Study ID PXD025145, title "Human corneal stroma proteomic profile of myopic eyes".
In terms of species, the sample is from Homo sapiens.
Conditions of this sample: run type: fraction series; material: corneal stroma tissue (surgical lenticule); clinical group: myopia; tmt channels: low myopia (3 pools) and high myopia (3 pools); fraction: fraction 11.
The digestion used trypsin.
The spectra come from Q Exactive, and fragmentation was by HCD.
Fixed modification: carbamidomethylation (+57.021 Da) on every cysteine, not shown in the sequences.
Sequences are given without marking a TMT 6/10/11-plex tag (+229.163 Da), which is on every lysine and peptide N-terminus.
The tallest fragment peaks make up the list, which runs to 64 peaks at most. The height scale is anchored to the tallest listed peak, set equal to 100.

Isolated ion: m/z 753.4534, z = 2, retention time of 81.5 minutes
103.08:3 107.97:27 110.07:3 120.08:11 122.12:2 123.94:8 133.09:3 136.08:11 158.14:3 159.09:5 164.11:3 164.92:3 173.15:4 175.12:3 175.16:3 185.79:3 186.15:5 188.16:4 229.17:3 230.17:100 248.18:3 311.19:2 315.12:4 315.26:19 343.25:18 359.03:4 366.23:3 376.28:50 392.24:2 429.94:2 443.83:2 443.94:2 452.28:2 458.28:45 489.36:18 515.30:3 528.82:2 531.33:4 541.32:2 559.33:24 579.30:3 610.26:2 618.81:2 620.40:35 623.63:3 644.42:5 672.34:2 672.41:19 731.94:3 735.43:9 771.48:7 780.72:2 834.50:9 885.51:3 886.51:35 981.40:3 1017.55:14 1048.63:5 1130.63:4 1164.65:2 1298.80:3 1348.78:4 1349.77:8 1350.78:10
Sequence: IDTIVDMIK
Match confidence: 99%
PTMs: only the fixed ones; Molecular formula: C62[13C]8H122N12[15N]2O19S; Calculated mass: 1504.8940 Da; Backbone bonds with an ion: 8 of 8; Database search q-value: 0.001; Protein match: Collagen alpha-1(VI) chain (COL6A1, P12109); Taxon: Homo sapiens
Peak annotations:
230.17	cleaved tag
376.28	y1
458.28	b2
886.51	b6
620.40	y3
559.33	b3
672.41	b4
315.26	a1
489.36	y2
343.25	b1
1017.55	b7
834.50	y5
735.43	y4
771.48	b5
644.42	a4
1048.63	y7
531.33	a3
1130.63	b8
541.32	b3-18